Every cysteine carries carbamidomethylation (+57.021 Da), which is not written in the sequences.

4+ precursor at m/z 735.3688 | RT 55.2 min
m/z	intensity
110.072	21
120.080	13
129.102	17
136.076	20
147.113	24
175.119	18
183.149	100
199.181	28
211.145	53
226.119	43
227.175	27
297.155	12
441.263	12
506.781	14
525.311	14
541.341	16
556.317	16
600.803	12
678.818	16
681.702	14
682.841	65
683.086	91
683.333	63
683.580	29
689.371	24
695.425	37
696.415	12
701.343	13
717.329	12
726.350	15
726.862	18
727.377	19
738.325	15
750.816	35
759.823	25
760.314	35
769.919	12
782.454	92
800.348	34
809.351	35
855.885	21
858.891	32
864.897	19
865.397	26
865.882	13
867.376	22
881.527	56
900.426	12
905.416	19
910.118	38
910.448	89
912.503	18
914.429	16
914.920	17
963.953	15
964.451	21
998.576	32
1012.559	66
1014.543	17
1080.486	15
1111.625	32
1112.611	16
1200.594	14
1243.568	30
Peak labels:
mz,ion
110.072,imm(H)
129.102,y1-H2O+
136.076,imm(Y)
147.113,y1+
183.149,a2+
211.145,b2+
297.155,internal PQA
441.263,y8++
506.781,y9++
525.311,y4+
556.317,y10++
695.425,y6+
769.919,y15++
782.454,y7+
855.885,b18-H2O++
864.897,b18++
865.397,b18++ isotope
881.527,y8+
905.416,b19-H2O++
910.118,y27+++
910.448,y27+++ isotope
914.429,b19++
963.953,b20++
964.451,b20++ isotope
1012.559,y9+
1111.625,y10+
Peptide matches:
- PLPQASSSYMHGGSPSGSVVMVSGLHQLK 90%
Elemental formula: C127H204N36O40S2
Calculated monoisotopic mass: 2937.4477 Da
Bond coverage: 10 of 28
From protein: Heterogeneous nuclear ribonucleoprotein L-like (Hnrnpll, Q921F4)
Protein positions: 367-395
Stretches of unproven order: P1-L2, P3-S14, P15-S18, G24-L25, H26-L28

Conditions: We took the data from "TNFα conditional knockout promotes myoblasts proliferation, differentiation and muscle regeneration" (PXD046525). Material from Mus musculus was analysed. The sample: material: primary myoblasts; genotype: floxed control (Tnf flox); time: 2 days differentiation; extract: nuclear protein fraction. The protease here was trypsin. Spectra were acquired by HCD fragmentation; the instrument was Orbitrap Exploris 480.